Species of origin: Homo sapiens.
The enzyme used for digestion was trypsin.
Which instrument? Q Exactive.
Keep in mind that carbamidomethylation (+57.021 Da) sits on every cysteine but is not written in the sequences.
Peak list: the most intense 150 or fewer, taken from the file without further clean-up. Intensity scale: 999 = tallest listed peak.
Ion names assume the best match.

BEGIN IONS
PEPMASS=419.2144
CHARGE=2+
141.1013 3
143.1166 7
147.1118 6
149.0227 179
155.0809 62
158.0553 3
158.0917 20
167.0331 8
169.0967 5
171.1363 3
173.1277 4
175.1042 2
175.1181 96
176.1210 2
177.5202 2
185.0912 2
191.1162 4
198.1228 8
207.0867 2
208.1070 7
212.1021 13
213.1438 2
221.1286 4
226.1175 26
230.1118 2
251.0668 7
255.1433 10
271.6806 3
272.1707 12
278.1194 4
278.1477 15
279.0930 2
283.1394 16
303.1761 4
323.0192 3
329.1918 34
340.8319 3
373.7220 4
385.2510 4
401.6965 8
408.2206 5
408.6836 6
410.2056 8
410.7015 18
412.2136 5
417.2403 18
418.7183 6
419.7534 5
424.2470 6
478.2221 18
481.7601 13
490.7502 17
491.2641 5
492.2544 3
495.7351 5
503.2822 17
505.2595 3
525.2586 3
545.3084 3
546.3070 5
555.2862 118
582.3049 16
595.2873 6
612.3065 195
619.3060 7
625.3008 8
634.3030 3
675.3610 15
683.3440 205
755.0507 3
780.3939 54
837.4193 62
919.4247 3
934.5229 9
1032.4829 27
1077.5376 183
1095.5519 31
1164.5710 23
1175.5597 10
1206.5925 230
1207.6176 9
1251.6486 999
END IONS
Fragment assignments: {"175.1181": "y1 +R", "272.1707": "y2 +P", "329.1918": "y3 +G", "555.2862": "y5 +P(+15.99)P(+15.99)", "278.1477": "y5++", "612.3065": "y6 +G", "683.3440": "y7 +A", "780.3939": "y8 +P", "155.0809": "b2 +GP", "226.1175": "b3 +A", "283.1394": "b4 +G", "158.0917": "y1-NH3", "255.1433": "y2-NH3", "208.1070": "b3-H2O", "198.1228": "a3", "410.2056": "parent-H2O++", "410.7015": "parent-NH3++", "837.4193": "parent", "176.1210": "y1 iso1"}
Ranked matches:
- GPAGP(+15.99)P(+15.99)GPR, 60%
- GAPGP(+15.99)P(+15.99)GPR, 15%
Two adjacent residues could be the other way round.
Precursor neutral mass: 836.414 Da